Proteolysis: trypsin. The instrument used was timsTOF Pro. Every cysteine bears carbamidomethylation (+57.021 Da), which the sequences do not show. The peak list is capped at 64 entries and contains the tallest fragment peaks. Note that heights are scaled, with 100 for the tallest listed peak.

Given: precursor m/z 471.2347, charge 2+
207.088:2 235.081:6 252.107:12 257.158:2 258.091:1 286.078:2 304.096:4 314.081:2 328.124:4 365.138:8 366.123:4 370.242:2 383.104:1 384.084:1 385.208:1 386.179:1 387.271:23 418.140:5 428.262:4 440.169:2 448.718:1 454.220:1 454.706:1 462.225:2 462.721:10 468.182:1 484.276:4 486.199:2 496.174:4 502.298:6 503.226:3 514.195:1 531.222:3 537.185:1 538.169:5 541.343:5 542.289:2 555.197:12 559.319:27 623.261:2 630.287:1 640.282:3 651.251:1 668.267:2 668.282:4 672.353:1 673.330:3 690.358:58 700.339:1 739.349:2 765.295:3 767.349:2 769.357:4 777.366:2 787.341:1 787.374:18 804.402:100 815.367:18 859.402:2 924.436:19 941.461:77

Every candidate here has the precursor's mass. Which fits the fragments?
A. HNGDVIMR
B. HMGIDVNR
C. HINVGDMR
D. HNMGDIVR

D = HNMGDIVR.

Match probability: 99%
What each peak is: b2-NH3 (235.081), b2 (252.107), y2-NH3 (257.158), int(MGD) (304.096), b3-H2O (365.138), b3-NH3 (366.123), y3-NH3 (370.242), int(GDIV) (385.208), y3 (387.271), int(NMGD) (418.140), b4 (440.169), prec-H2O^2 (462.225), prec-NH3^2 (462.721), y4 (502.298), b5-H2O (537.185), b5-NH3 (538.169), y5-NH3 (542.289), b5 (555.197), y5 (559.319), a6 (640.282), b6-NH3 (651.251), b6 (668.282), y6-H2O (672.353), y6-NH3 (673.330), y6 (690.358), a7 (739.349), b7 (767.349), y7-NH3 (787.374), y7 (804.402), prec (941.461)